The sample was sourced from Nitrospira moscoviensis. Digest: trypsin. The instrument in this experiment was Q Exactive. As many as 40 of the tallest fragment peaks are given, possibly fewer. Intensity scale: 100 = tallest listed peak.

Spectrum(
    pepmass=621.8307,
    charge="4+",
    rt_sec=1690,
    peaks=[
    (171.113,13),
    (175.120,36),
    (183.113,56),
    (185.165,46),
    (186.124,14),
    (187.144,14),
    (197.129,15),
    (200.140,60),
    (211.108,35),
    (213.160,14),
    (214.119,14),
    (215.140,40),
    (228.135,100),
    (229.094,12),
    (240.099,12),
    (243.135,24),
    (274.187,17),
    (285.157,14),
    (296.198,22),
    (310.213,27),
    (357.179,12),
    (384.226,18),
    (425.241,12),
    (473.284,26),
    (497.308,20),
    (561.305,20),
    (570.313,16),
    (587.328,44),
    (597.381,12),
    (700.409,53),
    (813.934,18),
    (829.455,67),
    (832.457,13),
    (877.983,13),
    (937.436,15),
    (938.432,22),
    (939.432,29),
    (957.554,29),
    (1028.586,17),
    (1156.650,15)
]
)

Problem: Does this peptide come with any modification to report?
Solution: No, nothing to report.

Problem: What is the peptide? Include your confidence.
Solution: LNLEEMKNNLEQAKELNAQVR (prob. 99%)

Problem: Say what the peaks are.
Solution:
175.12: y1
200.14: a2
211.11: b2-NH3
215.14: int. LE-CO
228.14: b2
229.09: int. NN
243.14: int. LE
274.19: y2
357.18: int. NLE
473.28: y4
570.31: y10-NH3^2+
587.33: y5
700.41: y6
813.93: y14^2+
829.46: y7
877.98: y15^2+
957.55: y8
1028.59: y9
1156.65: y10